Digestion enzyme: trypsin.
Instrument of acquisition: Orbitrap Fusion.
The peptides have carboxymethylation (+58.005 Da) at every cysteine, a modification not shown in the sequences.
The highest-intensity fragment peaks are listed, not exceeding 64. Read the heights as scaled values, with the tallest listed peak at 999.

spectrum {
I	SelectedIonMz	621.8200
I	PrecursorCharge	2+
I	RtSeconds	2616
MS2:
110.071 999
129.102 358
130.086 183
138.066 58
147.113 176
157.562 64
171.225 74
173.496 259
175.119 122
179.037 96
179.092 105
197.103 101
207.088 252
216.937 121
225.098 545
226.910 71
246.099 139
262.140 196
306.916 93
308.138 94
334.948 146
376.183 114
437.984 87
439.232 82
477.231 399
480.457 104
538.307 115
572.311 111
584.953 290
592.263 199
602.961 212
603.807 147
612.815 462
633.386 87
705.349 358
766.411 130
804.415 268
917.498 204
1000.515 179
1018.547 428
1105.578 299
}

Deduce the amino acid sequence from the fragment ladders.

Precursor m/z 621.8200, charge 2+, neutral mass 1241.625 Da.

y ions in order from the C-terminus, measured from water plus a proton (19.018):
y1 147.113: +128.095 = K
y2 262.140: +115.027 = D
y3 376.183: +114.043 = N
y4 477.231: +101.048 = T
y5 592.263: +115.032 = D
y6 705.349: +113.086 = L/I
y7 804.415: +99.066 = V
y8 917.498: +113.083 = L/I
y9 1018.547: +101.049 = T
y10 1105.578: +87.031 = S
From the last y ion to the intact peptide (MH+): 137.05 = H

From a start of one proton (1.007), the b ions read from the N-terminal end:
b2 225.098: +224.091 = possibly H + S
b4 439.232: +214.134 = possibly L/I + T
b5 538.307: +99.075 = V
b7 766.411: +228.104 = possibly D + L/I, or E + V, or M + P, or N + N

HSTIVLDTNDK is the matched peptide, and its calculated mass is 1241.625 Da. The masses do not tell L from I, so that choice is not read from the ladders.

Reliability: 99%
Identified fragments: immonium H (110.071), y(1)-H2O (129.102), y(1)-NH3 (130.086), y(1) (147.113), a(2) (197.103), b(2)-H2O (207.088), b(2) (225.098), y(2) (262.140), b(3)-H2O (308.138), y(3) (376.183), b(4) (439.232), y(4) (477.231), b(5) (538.307), y(5) (592.263), p-H2O 2+ (612.815), y(6) (705.349), b(7) (766.411), y(7) (804.415), y(8) (917.498), y(9) (1018.547), y(10) (1105.578)